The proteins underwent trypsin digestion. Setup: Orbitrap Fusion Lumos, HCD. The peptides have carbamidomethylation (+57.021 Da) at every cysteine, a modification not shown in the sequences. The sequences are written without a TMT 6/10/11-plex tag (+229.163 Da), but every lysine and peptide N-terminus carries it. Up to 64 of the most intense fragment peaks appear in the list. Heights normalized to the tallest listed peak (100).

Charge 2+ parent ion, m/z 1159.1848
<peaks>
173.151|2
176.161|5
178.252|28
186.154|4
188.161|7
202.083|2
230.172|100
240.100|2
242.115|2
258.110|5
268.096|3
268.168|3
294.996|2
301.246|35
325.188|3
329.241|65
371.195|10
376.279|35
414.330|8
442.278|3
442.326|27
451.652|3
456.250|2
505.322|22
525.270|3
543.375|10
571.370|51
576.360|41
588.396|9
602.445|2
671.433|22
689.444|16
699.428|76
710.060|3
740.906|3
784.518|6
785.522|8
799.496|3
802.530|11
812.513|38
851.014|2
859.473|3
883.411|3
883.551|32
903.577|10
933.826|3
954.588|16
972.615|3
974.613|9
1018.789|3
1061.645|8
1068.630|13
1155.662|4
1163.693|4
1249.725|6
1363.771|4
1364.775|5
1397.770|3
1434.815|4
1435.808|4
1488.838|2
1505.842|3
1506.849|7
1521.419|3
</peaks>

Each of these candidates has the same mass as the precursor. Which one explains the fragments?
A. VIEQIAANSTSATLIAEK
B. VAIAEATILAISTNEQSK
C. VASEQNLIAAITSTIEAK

VIEQIAANSTSATLIAEK, option A. Ion types: b and y; matched: 21 for A, 2 for B and 5 for C.

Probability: 99%
Fragment ions: NS internal at 202.083 | whole tag at 230.172 | EQ-H2O internal at 240.100 | EQ internal at 258.110 | a1+ at 301.246 | b1+ at 329.241 | IEQ internal at 371.195 | y1+ at 376.279 | a2+ at 414.330 | b2+ at 442.326 | y2+ at 505.322 | a3+ at 543.375 | b3+ at 571.370 | y3+ at 576.360 | y4-H2O+ at 671.433 | y4+ at 689.444 | b4+ at 699.428 | y5-H2O+ at 784.518 | y5+ at 802.530 | b5+ at 812.513 | b6+ at 883.551 | y6+ at 903.577 | b7+ at 954.588 | y7+ at 974.613 | y8+ at 1061.645 | b8+ at 1068.630 | b9+ at 1155.662 | y10+ at 1249.725 | y11+ at 1363.771 | y11+ isotope at 1364.775 | y12+ at 1434.815 | y12+ isotope at 1435.808 | y13+ at 1505.842